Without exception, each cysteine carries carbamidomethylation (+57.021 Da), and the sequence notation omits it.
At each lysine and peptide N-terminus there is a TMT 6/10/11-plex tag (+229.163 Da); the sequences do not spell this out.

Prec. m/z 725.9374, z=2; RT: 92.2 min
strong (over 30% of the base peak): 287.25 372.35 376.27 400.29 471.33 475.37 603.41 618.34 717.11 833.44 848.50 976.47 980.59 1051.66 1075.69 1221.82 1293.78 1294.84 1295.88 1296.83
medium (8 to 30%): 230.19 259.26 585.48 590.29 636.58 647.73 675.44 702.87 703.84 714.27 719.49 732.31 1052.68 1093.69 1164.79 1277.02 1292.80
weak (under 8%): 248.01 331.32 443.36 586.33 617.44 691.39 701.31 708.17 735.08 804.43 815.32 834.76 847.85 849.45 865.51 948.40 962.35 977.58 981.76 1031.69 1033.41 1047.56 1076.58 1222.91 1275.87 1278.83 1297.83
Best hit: GIAFTEQVK
Confidence: 99%
Modifications: only the fixed ones
Formula: C61[13C]8H113N13[15N]2O18
Monoisotopic mass: 1449.8597 Da
Mass error: +0.4 ppm
Intensity explained: 66%
Bond coverage: 8 of 8
Protein: DUF302 domain-containing protein (PAPYR_2858, A0ABQ8UTE0)
Position in protein: 50-58
Taxon: Paratrimastix pyriformis
Explained peaks: a1 259.26 | b1 287.25 | a2 372.35 | y1 376.27 | b2 400.29 | a3 443.36 | b3 471.33 | y2 475.37 | y3-H2O 585.48 | y3 603.41 | b4 618.34 | a5 691.39 | b5-H2O 701.31 | p-H2O++ 717.11 | b5 719.49 | y4 732.31 | y5 833.44 | b6 848.50 | b6 iso1 849.45 | b7 976.47 | b7 iso1 977.58 | y6 980.59 | y6 iso1 981.76 | a8 1047.56 | y7 1051.66 | y7 iso1 1052.68 | b8 1075.69 | b8 iso1 1076.58 | y8 1164.79

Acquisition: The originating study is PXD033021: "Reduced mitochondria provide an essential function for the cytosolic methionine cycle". This one is from Paratrimastix pyriformis. Experimental condition: material: cells; tmt channels: differential centrifugation subcellular fractions (LOPIT). Cleaved with trypsin. Note that the data were acquired on Orbitrap Fusion with CID fragmentation. MS2 resolution: low (0.5 m/z tolerance).